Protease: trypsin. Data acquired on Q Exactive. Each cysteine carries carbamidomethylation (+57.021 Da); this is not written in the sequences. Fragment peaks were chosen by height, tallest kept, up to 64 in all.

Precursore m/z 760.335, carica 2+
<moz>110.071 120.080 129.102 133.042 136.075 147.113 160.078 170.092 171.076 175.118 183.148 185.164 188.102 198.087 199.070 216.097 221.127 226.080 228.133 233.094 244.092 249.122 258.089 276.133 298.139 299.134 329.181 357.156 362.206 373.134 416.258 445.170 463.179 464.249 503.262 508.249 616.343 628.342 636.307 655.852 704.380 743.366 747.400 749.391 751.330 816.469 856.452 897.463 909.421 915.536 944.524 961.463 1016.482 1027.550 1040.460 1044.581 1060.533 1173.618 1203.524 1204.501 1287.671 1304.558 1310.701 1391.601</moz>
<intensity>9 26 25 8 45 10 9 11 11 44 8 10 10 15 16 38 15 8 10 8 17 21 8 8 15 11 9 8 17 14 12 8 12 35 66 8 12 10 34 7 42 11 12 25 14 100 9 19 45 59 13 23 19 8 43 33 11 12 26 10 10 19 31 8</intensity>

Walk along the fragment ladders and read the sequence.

With a charge of 2+, the precursor at m/z 760.335 amounts to 1518.655 Da as a neutral molecule.

With water plus a proton (19.018) as the starting point, the y ladder from the C-terminus reads:
y1 175.118: +156.100 = R
y? 508.249: +333.131 = a gap consistent with F + W, or M(+15.99) + W
y? 636.307: +128.058 = a gap consistent with Q, or A + G
y? 749.391: +113.084 = L/I
y? 909.421: +160.030 = C(+57.02)
y? 1040.460: +131.039 = M
y? 1203.524: +163.064 = Y
y? 1304.558: +101.034 = T
y? 1391.601: +87.043 = S
Interval from the last y ion to the full peptide (MH+): 128.06 = Q

That gives QSTYMCL<gap 128.058><gap 333.131>R; these steps do not settle the rest. Each L may be isoleucine.

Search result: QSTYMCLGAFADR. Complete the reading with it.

Gap 128.058 -> GA (128.059)
Gap 333.131 -> FAD (333.132)
Calculated mass 1518.660 Da; observed 1518.655 Da.

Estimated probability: 99%
Identified fragments: 120.08: immonium F, 133.04: immonium C(cam), 136.08: immonium Y, 175.12: y1, 188.10: a2, 198.09: b2-H2O, 199.07: b2-NH3, 216.10: b2, 276.13: internal GAF, 299.13: b3-H2O, 463.18: b4-NH3, 508.25: y4, 636.31: y6, 749.39: y7, 751.33: parent-H2O²⁺, 909.42: y8, 1040.46: y9, 1203.52: y10, 1304.56: y11, 1391.60: y12
Looks chimeric with: MTNEEVGPFVAGLR [z=2] - 233.09: b2, 416.26: y4, 816.47: y8, 915.54: y9, 1044.58: y10, 1173.62: y11, 1287.67: y12